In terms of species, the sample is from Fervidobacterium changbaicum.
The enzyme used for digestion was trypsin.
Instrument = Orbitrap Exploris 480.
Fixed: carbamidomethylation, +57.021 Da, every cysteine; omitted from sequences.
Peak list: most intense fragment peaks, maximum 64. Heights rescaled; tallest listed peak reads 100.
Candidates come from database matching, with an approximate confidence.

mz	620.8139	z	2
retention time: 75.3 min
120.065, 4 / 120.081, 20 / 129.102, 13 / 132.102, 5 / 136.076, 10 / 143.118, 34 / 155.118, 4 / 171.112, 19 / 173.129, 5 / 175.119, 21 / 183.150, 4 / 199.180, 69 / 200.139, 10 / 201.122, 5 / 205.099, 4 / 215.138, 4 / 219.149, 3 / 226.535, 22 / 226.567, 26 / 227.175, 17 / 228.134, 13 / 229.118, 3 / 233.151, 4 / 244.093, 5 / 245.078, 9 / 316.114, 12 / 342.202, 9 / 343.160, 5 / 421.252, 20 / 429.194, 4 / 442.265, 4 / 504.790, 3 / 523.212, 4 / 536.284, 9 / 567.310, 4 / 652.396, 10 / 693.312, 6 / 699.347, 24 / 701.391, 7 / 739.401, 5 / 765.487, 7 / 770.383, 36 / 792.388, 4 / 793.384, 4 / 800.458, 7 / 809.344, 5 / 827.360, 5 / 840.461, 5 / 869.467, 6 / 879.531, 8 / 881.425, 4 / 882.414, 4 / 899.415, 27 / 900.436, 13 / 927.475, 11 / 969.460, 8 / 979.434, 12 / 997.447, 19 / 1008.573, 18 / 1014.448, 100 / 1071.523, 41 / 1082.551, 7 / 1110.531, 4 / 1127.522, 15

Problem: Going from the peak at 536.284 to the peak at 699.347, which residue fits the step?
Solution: The gap comes to 163.063. The residue that fits is tyrosine (Y), residue mass 163.063.

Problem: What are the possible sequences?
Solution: LLDEAYDFVR
Probability: 0.99
Lower-ranked matches: none found

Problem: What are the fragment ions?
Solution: 120.081 = immonium F | 136.076 = immonium Y | 175.119 = y1 | 199.180 = a2 | 201.122 = internal LD-CO | 227.175 = b2 | 229.118 = internal LD | 245.078 = internal DE | 316.114 = internal DEA | 342.202 = b3 | 421.252 = y3 | 429.194 = internal LDEA | 536.284 = y4 | 699.347 = y5 | 770.383 = y6 | 881.425 = y7-H2O | 882.414 = y7-NH3 | 899.415 = y7 | 1014.448 = y8 | 1110.531 = y9-NH3 | 1127.522 = y9